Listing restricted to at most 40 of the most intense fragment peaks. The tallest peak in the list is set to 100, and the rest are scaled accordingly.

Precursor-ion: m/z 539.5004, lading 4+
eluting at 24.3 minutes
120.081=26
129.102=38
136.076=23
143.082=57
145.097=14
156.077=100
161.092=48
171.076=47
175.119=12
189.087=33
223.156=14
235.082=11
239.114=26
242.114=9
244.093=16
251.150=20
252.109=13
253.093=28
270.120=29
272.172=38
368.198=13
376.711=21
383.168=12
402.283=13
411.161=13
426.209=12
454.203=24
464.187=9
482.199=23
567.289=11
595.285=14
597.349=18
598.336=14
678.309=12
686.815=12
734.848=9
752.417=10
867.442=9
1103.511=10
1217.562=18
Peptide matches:
#1 STAGDTHLGGEDFDNRLVNH: 90%
PTMs: none
Elemental formula: C89H135N29O34
Theoretical neutral mass: 2153.9726 Da
Backbone bonds with an ion: 6 of 19
Annotation: 156.077 -> y1, 161.092 -> a2, 171.076 -> b2-H2O, 189.087 -> b2, 270.120 -> y2, 253.093 -> y2-NH3, 239.114 -> internal TH, 120.081 -> Imm-F, 376.711 -> y6^2+, 251.150 -> internal HL, 244.093 -> internal AGD, 223.156 -> internal HL-CO, 368.198 -> y6-NH3^2+, 411.161 -> internal GDTH, 252.109 -> y2-H2O, 686.815 -> y12^2+, 678.309 -> y12-NH3^2+, 752.417 -> y6, 734.848 -> y13-NH3^2+, 242.114 -> b3-H2O, 867.442 -> y7

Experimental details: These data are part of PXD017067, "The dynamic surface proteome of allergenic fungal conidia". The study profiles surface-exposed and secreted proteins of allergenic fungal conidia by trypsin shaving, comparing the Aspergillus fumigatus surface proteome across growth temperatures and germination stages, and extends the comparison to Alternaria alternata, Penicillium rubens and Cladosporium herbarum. Sample conditions: organism: Alternaria alternata; material: resting conidia. Proteins were proteolysed with trypsin. Acquired on Q Exactive.